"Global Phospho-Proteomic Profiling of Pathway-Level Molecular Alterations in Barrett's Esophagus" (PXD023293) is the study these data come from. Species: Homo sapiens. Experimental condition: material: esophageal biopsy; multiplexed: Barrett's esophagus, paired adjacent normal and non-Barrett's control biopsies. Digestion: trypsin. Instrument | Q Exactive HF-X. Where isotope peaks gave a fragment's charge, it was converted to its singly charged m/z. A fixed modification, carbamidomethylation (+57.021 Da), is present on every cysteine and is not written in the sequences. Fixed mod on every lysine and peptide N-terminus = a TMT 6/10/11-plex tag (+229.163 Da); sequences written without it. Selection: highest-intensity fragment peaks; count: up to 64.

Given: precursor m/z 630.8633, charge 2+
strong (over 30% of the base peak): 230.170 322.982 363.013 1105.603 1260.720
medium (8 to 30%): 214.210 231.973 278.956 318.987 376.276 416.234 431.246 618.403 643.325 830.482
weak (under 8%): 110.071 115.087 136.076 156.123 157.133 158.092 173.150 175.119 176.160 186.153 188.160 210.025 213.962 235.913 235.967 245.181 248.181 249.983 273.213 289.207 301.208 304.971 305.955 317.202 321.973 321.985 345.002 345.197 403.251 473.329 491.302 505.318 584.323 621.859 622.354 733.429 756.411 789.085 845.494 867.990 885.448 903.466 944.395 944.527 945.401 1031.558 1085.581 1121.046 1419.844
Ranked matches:
#1 SNPDLEK, probability 0.98
Monoisotopic mass: 1259.7127 Da
Precursor error: -0.5 ppm
Share of listed intensity explained: 40%
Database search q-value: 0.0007
Source protein: Krueppel-like factor 5 (KLF5, Q13887)
Precursor neutral mass: 1259.712 Da
Residues whose order the peaks leave open: none
Fragment annotation: intact tag at 230.170; a1 at 289.207; b1 at 317.202; y1 at 376.276; a2 at 403.251; b2 at 431.246; y2 at 505.318; y3 at 618.403; precursor-H2O²⁺ at 621.859; precursor-NH3²⁺ at 622.354; b4 at 643.325; y4 at 733.429; b5 at 756.411; y5 at 830.482; b6 at 885.448; y6 at 944.527; precursor at 1260.720